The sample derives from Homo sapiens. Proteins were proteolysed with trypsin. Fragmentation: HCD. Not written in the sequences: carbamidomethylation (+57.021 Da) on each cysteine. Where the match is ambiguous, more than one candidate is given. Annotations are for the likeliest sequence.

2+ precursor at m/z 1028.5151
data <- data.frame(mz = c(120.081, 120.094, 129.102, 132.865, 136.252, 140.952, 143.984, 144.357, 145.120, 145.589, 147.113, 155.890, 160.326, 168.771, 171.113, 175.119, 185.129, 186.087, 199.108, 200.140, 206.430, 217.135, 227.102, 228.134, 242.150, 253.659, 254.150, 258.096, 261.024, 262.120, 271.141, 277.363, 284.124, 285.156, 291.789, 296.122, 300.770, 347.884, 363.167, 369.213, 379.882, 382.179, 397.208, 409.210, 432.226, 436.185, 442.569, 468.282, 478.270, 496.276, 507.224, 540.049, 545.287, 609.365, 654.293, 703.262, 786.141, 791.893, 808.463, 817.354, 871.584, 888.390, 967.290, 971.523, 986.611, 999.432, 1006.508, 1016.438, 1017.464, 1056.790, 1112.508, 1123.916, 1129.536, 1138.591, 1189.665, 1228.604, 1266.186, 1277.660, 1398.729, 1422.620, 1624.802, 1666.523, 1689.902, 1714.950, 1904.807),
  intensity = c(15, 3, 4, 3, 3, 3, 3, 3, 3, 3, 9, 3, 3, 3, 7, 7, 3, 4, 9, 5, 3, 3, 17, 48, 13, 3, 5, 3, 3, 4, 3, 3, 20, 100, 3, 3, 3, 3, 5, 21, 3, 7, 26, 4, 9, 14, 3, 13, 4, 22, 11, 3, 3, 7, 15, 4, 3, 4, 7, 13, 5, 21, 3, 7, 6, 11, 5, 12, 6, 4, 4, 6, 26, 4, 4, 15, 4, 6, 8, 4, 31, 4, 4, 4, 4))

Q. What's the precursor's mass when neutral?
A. Taking the proton mass 1.00728 off the m/z and then multiplying by 2 gives 2055.016 Da.

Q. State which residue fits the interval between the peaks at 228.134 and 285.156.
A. It works out to 57.022, which fits glycine (G) (residue mass 57.021).

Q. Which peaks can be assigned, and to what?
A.
m/z 147.11: y1+ +K
m/z 436.19: y3+ +CE
m/z 507.22: y4+ +A
m/z 654.29: y5+ +F
m/z 817.35: y6+ +Y
m/z 888.39: y7+ +A
m/z 1129.54: y9+ +IQ
m/z 1228.60: y10+ +V
m/z 1624.80: y14+
m/z 228.13: b2+ +[Carbamyl]-AL
m/z 285.16: b3+ +G
m/z 432.23: b4+ +F
m/z 129.10: y1-H2O+
m/z 999.43: y8-NH3+
m/z 1112.51: y9-NH3+
m/z 200.14: a2+
m/z 171.11: internal LG
m/z 199.11: internal PE-CO
m/z 227.10: internal PE
m/z 242.15: internal IQ
m/z 284.12: internal PEG
m/z 363.17: internal QAY
m/z 382.18: internal AYF
m/z 397.21: internal PEGL
m/z 496.28: internal PEGLV
m/z 609.37: internal PEGLVI
m/z 120.08: Imm-F

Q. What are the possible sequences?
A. [Carbamyl]-ALGFPEGLVIQAYFACEK
Reliability: 0.99

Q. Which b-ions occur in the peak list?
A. b2, b3 and b4.

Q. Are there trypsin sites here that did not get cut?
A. None.